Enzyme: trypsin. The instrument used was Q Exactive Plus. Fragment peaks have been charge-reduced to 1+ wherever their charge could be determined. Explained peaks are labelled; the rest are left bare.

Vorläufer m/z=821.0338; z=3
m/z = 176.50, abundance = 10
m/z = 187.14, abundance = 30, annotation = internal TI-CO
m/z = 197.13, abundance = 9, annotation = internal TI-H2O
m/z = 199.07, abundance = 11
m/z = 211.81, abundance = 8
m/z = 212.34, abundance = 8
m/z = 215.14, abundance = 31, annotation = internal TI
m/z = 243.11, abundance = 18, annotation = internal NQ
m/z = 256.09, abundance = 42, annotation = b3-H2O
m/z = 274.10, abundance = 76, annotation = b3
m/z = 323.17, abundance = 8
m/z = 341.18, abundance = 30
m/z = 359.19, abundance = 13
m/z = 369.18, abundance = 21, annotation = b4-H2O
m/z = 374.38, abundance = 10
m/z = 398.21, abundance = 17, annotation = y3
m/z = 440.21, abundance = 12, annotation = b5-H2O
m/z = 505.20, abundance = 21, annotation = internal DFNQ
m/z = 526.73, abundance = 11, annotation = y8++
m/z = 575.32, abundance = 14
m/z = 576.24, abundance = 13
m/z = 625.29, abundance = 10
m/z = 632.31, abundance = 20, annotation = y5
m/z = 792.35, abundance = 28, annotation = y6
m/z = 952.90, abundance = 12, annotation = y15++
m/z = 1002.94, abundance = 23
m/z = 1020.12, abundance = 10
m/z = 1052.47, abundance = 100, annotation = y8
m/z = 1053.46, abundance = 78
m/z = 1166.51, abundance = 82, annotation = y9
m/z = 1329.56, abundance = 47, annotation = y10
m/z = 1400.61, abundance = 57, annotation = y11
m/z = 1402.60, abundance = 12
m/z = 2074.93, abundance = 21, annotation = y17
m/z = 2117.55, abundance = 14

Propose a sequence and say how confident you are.
GDTIAVDFNQAYNPYC(+57.02)AYNHK (firm)

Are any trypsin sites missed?
No, none.

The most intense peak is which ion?
It is y8 at m/z 1052.47: the last 8 residues (PYCAYNHK), charge 1+.

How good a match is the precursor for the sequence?
m/z (calc) = 821.0341; error = -0.4 ppm.

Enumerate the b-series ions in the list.
b3.